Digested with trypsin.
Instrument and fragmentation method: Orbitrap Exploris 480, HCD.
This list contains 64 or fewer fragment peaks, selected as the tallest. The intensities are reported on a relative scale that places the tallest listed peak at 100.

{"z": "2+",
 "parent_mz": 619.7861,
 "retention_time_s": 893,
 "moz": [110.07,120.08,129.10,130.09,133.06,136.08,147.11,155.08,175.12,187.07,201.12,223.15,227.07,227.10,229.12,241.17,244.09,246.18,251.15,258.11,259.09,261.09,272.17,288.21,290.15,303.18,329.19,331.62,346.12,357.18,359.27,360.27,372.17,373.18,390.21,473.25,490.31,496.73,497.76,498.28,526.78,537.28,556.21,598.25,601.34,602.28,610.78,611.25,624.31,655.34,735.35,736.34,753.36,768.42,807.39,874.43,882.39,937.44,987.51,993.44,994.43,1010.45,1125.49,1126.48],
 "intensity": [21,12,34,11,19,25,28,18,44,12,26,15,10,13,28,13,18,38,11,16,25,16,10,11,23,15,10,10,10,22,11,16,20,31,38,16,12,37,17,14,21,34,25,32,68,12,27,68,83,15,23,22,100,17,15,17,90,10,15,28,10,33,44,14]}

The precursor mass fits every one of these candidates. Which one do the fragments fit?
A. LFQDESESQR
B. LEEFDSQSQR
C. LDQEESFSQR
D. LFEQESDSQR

C, sequence LDQEESFSQR.

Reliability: near certain, 99%
Peak labels: 175.12 -> y1; 303.18 -> y2; 390.21 -> y3; 537.28 -> y4; 624.31 -> y5; 753.36 -> y6; 882.39 -> y7; 1010.45 -> y8; 1125.49 -> y9; 229.12 -> b2; 357.18 -> b3; 373.18 -> y3-NH3; 735.35 -> y6-H2O; 993.44 -> y8-NH3; 496.73 -> y8-H2O^2; 201.12 -> a2; 610.78 -> parent-H2O^2; 244.09 -> int. DQ; 258.11 -> int. QE; 259.09 -> int. EE; 346.12 -> int. EES; 120.08 -> Imm-F